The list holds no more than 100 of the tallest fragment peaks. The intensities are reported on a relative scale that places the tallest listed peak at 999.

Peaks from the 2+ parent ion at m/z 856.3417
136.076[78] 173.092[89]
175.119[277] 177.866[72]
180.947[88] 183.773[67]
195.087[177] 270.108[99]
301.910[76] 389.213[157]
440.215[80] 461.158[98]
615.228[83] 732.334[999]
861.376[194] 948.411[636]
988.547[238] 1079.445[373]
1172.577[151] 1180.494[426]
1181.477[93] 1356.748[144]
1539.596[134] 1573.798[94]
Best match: ATDDETMSEPMDVDR (near certain, 99%)
Modified residues: none; Calculated mass: 1710.6713 Da; Precursor error: -1.4 ppm; Share of listed intensity explained: 70%; Bond coverage: 8 of 14; Neutral mass: 1710.669 Da; Stretches of unproven order: A1-T2, D3-E5, P10-D12, V13-D14
Annotated peaks:
- b(2), 173.092
- y(1), 175.119
- b(3)-H2O, 270.108
- y(3), 389.213
- b(6)-H2O, 615.228
- y(6), 732.334
- y(7), 861.376
- y(8), 948.411
- y(9), 1079.445
- y(10), 1180.494
- y(13), 1539.596

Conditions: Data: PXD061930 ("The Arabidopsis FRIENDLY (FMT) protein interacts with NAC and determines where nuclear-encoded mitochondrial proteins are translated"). Sample from Arabidopsis thaliana. Sample details: material: seedlings; time: 8 days growth, 6 h biotin labelling; medium: liquid medium; extract: streptavidin-purified biotinylated proteins, on-bead trypsin digest. Protease: trypsin. The instrument used was Q Exactive Plus.